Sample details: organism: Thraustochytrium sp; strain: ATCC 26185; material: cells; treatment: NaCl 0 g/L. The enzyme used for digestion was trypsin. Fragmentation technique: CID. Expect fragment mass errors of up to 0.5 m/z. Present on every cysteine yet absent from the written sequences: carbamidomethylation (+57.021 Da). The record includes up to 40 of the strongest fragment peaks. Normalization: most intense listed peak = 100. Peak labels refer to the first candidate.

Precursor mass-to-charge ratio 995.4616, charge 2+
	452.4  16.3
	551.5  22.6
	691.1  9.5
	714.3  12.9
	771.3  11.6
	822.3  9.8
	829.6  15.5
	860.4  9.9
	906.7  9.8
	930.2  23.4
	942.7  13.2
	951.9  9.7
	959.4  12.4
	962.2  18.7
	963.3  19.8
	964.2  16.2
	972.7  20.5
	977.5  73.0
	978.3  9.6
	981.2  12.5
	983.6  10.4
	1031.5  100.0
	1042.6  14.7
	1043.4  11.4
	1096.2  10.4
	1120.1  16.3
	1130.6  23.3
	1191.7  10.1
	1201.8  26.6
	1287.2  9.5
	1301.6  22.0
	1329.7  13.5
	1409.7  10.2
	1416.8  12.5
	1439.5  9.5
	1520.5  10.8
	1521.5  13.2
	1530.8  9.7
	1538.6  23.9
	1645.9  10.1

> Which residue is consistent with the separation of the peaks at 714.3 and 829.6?
Gap: 115.3 | Match: aspartate (D) | Residue mass: 115.0

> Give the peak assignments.
452.4 → y4
551.5 → y5
714.3 → y6
771.3 → b7-H2O
829.6 → y7
860.4 → b8
959.4 → b9
1031.5 → y9
1042.6 → b10-H2O
1130.6 → y10
1201.8 → y11
1329.7 → y12
1416.8 → y13
1439.5 → b13
1530.8 → y14
1538.6 → b14

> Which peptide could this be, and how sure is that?
VTCVNSQAVTTDYVGGYR - 90%

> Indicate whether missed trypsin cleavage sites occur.
No site was missed.

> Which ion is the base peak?
You are looking at y9 at m/z 1031.5, which corresponds to the last 9 residues (TTDYVGGYR), charge 1+.

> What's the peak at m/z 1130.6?
The peak at m/z 1130.6 is assigned to y10, which represents the last 10 residues (VTTDYVGGYR), charge 1+.

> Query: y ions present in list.
y4, y5, y6, y7, y9, y10, y11, y12, y13 and y14.